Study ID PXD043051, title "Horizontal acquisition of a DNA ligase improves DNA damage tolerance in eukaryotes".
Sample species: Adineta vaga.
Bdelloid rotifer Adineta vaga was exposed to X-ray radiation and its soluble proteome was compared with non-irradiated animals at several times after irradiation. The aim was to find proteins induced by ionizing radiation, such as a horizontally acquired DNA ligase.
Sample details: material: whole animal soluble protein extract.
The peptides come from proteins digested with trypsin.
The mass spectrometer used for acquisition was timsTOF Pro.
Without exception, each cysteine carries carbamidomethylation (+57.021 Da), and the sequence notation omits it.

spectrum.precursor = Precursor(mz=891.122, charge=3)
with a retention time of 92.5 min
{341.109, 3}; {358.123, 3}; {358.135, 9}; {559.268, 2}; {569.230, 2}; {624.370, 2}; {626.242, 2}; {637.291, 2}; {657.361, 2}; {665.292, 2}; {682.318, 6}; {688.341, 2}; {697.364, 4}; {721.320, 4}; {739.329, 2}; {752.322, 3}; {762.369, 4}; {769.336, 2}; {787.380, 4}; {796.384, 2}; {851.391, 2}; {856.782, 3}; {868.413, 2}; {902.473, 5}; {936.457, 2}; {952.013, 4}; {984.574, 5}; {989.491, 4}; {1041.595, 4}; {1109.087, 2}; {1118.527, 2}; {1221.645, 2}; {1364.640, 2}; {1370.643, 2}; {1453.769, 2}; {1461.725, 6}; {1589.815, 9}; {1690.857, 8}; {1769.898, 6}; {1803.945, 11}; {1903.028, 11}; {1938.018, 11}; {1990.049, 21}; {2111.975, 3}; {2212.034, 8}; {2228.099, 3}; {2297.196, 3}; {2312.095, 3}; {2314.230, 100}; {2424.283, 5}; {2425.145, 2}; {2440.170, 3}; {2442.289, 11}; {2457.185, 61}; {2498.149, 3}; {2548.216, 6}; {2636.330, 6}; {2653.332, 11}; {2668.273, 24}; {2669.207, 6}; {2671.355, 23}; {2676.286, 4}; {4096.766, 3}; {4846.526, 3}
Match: DNQPNITVVTKPFVENIEDTLER
Reliability: secure, 99%
Modified residues: none
Elemental formula: C116H187N31O41
Calculated mass: 2670.3501 Da
Matched intensity: 47%
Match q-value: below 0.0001
Measured neutral mass: 2670.344 Da
Order not fixed by the main ion series: D1-N2, T7-V9, P12-V14, N16-I17, E18-R23
Peak annotations: b3-NH3+ (341.109) | b3+ (358.135) | b5+ (569.230) | internal PNITVV (624.370) | b6-NH3+ (665.292) | b6+ (682.318) | y6+ (762.369) | y8+ (989.491) | y19++ (1109.087) | y9+ (1118.527) | y21++ (1221.645) | y12+ (1461.725) | y13+ (1589.815) | y14+ (1690.857) | y17+ (1990.049) | y20-NH3+ (2297.196) | y20+ (2314.230) | y21-H2O+ (2424.283) | y21+ (2442.289) | p+ (2671.355)